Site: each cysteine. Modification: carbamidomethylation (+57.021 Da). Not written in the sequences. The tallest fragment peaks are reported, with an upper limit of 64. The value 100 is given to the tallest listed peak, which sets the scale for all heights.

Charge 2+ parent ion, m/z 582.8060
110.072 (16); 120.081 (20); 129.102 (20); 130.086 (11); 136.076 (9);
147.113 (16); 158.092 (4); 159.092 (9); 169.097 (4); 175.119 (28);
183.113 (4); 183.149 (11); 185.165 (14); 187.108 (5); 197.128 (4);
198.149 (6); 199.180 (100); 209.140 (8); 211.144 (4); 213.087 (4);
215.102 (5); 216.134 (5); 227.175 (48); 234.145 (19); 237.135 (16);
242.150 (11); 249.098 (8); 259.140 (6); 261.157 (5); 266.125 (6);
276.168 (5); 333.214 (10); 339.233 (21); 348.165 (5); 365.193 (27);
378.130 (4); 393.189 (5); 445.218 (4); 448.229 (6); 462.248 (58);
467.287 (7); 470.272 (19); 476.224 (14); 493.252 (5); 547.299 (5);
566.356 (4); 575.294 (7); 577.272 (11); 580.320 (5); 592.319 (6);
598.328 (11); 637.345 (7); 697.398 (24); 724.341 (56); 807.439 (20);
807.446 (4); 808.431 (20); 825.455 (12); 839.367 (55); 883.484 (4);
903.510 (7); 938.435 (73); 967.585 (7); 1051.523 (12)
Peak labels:
mz,ion
175.119,y1 +R
276.168,y2 +T
462.248,y3 +W
577.272,y4 +D
724.341,y5 +F
839.367,y6 +D
938.435,y7 +V
1051.523,y8 +L
227.175,b2 +LL
158.092,y1-NH3
259.140,y2-NH3
445.218,y3-NH3
199.180,a2
187.108,int VD-CO
215.102,int VD
378.130,int DFD
120.081,imm F
159.092,imm W
Likeliest peptide: LLVDFDWTR
Certainty: 99%
Alternative assignments: n/a
PTMs: none
Elemental formula: C55H81N13O15
Precursor mass error: -0.1 ppm

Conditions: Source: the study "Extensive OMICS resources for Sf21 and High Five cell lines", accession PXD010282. Species listed for the study: Spodoptera frugiperda and Trichoplusia ni. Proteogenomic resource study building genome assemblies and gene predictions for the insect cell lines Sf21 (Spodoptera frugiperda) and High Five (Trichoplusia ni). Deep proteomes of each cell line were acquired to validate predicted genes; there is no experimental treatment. Sample conditions: strain: Sf21; material: cells; extract: tryptic peptides, high pH reversed-phase prefractionated; method: MaxQuant Andromeda peak list, HCD FTMS. Proteins were proteolysed with trypsin. Peaks come from MaxQuant's processed lists, in which most multiply charged fragments are given as 1+.